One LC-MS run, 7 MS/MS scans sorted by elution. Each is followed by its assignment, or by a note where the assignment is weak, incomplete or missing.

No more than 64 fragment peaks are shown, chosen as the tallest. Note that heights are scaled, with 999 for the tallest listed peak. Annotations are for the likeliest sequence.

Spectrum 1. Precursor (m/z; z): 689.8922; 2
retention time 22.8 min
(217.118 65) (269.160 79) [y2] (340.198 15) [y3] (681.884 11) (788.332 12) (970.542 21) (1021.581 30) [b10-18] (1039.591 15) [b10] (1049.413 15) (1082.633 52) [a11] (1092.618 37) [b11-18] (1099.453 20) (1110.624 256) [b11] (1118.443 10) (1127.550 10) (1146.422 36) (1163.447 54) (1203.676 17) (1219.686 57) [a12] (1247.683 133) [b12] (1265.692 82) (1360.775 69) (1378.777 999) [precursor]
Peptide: KPRPSAVTTTAHL - 90%
Precursor error: -2.2 ppm | Cleavages seen: 3 of 12 | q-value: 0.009 | Measured neutral mass: 1377.770 Da

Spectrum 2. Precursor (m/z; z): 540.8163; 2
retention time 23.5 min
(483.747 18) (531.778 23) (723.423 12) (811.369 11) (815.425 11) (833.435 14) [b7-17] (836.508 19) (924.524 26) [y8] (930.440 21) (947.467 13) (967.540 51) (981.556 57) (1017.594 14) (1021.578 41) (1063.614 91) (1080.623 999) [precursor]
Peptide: RPQRPQSLV - 60%; other - 40%
Measured neutral mass: 1079.618 Da

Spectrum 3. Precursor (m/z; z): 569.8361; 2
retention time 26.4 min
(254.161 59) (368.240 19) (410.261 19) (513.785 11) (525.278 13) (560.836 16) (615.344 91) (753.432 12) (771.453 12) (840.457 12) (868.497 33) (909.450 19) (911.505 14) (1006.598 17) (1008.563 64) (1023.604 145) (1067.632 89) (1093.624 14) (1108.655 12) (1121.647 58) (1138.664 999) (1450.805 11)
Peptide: not identified
Measured neutral mass: 1137.658 Da

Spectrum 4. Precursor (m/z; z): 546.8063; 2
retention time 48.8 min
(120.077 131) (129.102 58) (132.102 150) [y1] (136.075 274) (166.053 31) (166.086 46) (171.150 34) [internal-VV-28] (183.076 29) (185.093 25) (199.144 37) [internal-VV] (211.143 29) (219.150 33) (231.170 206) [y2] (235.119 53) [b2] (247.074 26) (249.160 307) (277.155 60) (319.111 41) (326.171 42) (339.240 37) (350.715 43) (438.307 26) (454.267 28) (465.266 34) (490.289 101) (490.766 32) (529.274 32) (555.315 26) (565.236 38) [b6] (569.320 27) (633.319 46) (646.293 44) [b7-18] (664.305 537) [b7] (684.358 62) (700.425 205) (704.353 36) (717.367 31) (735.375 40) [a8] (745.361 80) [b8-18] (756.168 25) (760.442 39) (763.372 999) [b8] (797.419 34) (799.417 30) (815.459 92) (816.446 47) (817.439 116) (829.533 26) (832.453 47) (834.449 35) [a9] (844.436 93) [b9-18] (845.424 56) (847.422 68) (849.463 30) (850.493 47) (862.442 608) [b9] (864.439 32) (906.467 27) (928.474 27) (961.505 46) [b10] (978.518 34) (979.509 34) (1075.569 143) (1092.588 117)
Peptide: HPDGSAVVVVL - 95%
Precursor error: +0.5 ppm | Cleavages seen: 6 of 10 | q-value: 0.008 | Measured neutral mass: 1091.598 Da

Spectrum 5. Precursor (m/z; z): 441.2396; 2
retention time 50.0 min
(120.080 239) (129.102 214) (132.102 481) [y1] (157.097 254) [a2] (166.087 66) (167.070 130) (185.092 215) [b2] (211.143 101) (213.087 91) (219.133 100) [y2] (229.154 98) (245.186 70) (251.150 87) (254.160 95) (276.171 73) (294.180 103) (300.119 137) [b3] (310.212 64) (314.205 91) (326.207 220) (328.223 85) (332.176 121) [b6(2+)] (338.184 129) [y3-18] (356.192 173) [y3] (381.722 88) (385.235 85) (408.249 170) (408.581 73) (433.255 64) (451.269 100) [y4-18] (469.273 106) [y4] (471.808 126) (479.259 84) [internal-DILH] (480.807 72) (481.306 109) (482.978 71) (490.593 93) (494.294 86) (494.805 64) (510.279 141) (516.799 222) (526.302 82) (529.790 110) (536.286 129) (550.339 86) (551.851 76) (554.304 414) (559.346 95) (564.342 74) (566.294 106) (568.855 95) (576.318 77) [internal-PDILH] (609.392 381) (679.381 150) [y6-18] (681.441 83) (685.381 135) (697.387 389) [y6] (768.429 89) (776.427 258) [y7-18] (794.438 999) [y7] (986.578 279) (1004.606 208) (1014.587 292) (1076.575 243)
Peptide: SPDILHSL - 98%
Precursor error: -0.9 ppm | Cleavages seen: 7 of 7 | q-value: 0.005 | Measured neutral mass: 880.465 Da

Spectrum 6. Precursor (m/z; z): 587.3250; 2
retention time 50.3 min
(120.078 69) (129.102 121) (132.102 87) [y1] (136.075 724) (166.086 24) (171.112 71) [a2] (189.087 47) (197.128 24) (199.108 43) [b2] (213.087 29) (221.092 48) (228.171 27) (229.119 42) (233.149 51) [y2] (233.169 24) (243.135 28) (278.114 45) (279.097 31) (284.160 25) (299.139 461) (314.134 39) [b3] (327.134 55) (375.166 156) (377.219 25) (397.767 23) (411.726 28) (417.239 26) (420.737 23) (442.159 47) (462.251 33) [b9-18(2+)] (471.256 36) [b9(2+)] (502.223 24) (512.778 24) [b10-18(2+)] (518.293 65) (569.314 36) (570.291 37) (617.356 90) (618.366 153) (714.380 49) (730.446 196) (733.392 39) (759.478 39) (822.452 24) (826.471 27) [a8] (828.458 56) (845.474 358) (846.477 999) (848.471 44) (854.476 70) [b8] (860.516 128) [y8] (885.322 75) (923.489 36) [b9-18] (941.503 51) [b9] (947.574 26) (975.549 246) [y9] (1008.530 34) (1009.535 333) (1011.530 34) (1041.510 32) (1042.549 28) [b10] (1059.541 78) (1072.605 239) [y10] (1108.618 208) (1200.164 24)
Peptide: TPDIKDLASTL - 80%; other - 20%
Measured neutral mass: 1172.635 Da

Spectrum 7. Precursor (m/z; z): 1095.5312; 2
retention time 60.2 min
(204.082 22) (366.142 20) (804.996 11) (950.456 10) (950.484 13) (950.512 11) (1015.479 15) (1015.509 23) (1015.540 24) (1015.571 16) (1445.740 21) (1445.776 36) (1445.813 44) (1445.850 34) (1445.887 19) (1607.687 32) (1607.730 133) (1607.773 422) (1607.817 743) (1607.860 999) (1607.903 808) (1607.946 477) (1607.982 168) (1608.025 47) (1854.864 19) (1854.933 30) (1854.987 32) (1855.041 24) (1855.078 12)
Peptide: unidentified
Measured neutral mass: 2189.048 Da

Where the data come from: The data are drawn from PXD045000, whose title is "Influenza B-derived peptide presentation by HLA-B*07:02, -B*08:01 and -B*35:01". The material is from Homo sapiens. Recorded for this sample: strain: C1R.B*07:02; material: B-lymphoblastoid cells; genotype: transfected with HLA-B*07:02; treatment: uninfected; extract: HLA class I peptides immunopurified with W6/32 antibody; fraction: pool 1. No digest: the peptides were measured without adding a protease. Mass spectrometer used: Q Exactive.